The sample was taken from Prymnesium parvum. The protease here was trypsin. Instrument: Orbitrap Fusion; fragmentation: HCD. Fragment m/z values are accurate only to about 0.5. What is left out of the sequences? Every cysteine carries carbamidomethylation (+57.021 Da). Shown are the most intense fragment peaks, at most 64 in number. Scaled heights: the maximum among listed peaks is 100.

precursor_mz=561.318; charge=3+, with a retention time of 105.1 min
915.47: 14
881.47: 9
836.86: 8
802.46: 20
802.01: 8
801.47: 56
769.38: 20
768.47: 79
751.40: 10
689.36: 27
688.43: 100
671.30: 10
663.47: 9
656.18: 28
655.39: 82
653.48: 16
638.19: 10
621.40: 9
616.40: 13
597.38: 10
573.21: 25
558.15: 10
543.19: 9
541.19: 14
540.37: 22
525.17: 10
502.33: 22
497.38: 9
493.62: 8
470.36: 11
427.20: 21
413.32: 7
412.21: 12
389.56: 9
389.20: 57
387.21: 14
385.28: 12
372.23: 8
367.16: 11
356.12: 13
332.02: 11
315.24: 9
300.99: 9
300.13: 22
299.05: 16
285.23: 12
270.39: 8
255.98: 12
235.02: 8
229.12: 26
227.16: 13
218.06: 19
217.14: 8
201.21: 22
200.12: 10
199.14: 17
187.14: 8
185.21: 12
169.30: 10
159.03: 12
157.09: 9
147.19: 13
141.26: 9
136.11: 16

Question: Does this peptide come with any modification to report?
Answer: The answer is no.

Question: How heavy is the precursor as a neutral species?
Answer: Using (m/z − 1.00728) × 3, the mass is 1680.932 Da.

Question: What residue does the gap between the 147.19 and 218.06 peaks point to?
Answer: The peaks are 70.87 apart, matching alanine (A) with residue mass 71.04.

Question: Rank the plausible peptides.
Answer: DIKPSNILLDALGNAK (confidence 99%)

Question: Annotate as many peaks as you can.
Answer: 147.19 = y1; 201.21 = a2 or y2-NH3; 218.06 = y2; 229.12 = b2; 315.24 = y3-NH3; 372.23 = y4-NH3; 389.20 = y4; 502.33 = y5; 655.39 = b6; 663.47 = y13++; 688.43 = y7; 689.36 = y7 M+1; 751.40 = b7-NH3; 768.47 = b7 or b15++; 801.47 = y8; 881.47 = b8